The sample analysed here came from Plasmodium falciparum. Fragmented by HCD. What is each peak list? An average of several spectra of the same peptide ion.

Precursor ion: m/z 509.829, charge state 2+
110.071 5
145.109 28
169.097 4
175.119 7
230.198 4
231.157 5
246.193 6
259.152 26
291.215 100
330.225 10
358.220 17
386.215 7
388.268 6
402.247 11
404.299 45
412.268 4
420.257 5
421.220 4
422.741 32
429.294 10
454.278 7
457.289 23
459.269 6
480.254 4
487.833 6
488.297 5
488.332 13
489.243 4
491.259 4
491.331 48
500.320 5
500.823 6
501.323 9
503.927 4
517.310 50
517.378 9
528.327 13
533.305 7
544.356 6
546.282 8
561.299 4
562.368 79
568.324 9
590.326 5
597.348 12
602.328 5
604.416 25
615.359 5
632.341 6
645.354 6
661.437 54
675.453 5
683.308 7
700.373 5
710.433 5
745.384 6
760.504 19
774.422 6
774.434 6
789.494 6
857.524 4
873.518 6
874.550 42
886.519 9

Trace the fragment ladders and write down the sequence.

The neutral mass is 1017.643 Da for the 2+ precursor at m/z 509.829.

y series, reading in from the C-terminus, initial value water plus a proton (19.018):
y1 291.215: +272.197 = K(+144.10)
y2 404.299: +113.084 = L/I
y3 491.331: +87.032 = S
y4 562.368: +71.037 = A
y5 661.437: +99.069 = V
y6 760.504: +99.067 = V
Remaining mass between the last y ion and MH+: 258.15 = N with the terminal +144.10

b-ion ladder, read starting at the N-terminus, from a single proton (1.007):
b1 259.152: +258.145 = N with the terminal +144.10
b2 358.220: +99.068 = V
b3 457.289: +99.069 = V
b4 528.327: +71.038 = A
b5 615.359: +87.032 = S
From the last b ion up to MH+ less water: 385.28 = possibly K(+144.10) + L/I

Match: [+144.1021]-NVVASIK[+144.1021], calculated mass 1017.643 Da. Telling L from I takes more than these masses.

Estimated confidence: very strong, 99%
Peak assignments: 145.109 is cleaved tag | 231.157 is a1 | 259.152 is b1 | 291.215 is y1 | 330.225 is a2 | 358.220 is b2 | 404.299 is y2 | 429.294 is a3 | 457.289 is b3 | 491.331 is y3 | 500.823 is precursor-H2O(2+) | 528.327 is b4 | 544.356 is y4-H2O | 562.368 is y4 | 597.348 is b5-H2O | 615.359 is b5 | 661.437 is y5 | 710.433 is b6-H2O | 760.504 is y6